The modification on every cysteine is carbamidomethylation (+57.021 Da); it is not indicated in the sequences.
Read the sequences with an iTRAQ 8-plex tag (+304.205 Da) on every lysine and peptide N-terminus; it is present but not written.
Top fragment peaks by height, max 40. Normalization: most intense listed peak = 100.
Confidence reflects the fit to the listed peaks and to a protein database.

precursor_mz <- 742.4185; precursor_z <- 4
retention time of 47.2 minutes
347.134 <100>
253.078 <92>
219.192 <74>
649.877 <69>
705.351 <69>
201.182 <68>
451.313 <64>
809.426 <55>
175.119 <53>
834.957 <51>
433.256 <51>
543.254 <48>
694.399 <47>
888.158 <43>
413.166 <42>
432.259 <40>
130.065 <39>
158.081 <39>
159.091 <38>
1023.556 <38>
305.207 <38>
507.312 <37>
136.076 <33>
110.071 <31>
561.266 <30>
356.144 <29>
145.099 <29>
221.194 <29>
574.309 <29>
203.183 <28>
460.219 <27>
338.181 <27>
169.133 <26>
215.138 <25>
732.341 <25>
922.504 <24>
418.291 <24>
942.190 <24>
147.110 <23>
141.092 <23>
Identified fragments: y1 (175.119), y4++ (433.256), y11++ (834.957), b3++ (507.312), b6++ (649.877), immonium Y (136.076)
Candidate: FKELGN(+0.98)AYEVLIDEEKR [0.40]

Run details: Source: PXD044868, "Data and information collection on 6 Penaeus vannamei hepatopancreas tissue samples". Source species: Penaeus vannamei. The sample: material: hepatopancreas; treatment: white spot syndrome virus infection; time: 12 h post infection. Proteins were proteolysed with trypsin. Acquired on Q Exactive HF.